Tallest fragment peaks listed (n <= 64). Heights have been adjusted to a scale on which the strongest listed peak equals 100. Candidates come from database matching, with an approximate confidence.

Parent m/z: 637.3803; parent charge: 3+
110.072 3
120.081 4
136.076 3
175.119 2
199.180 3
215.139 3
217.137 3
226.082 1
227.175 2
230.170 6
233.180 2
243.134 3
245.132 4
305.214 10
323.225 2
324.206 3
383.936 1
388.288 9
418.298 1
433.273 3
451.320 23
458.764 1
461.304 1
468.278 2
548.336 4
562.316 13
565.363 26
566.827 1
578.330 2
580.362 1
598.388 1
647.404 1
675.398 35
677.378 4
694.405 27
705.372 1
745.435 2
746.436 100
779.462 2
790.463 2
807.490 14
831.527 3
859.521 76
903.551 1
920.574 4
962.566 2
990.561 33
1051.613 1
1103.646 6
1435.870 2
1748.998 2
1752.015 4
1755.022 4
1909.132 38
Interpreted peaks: 451.320 y1 | 565.363 y2 | 694.405 y3 | 807.490 y4 | 920.574 y5 | 1051.613 y6 | 433.273 b1 | 562.316 b2 | 675.398 b3 | 746.436 b4 | 859.521 b5 | 990.561 b6 | 1103.646 b7 | 548.336 y2-NH3 | 677.378 y3-NH3 | 790.463 y4-NH3 | 903.551 y5-NH3 | 647.404 a3 | 831.527 a5 | 962.566 a6 | 199.180 int LL-CO | 215.139 int EI-CO | 217.137 int LM-CO | 227.175 int LL | 243.134 int EI | 245.132 int LM | 305.214 tag ion
Proposed peptide: (tmtpro)-QEIALMLLENK(tmtpro)
Est. probability: 0.99
Mods: a TMTpro tag on the N-terminus and a TMTpro tag on K11
Formula: C73[13C]14H150N16[15N]4O24S
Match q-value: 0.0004
Organism: Python bivittatus
Order not fixed by the main ion series: none

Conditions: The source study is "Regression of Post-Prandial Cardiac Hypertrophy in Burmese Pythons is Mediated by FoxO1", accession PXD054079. The sample comes from Python bivittatus. Experimental condition: material: heart ventricle tissue; mixed: pooled feeding timepoints (TMT multiplex). Protein cleavage by trypsin. For these measurements the instrument was Q Exactive HF-X. Peaks come from MaxQuant's processed lists, in which most multiply charged fragments are given as 1+.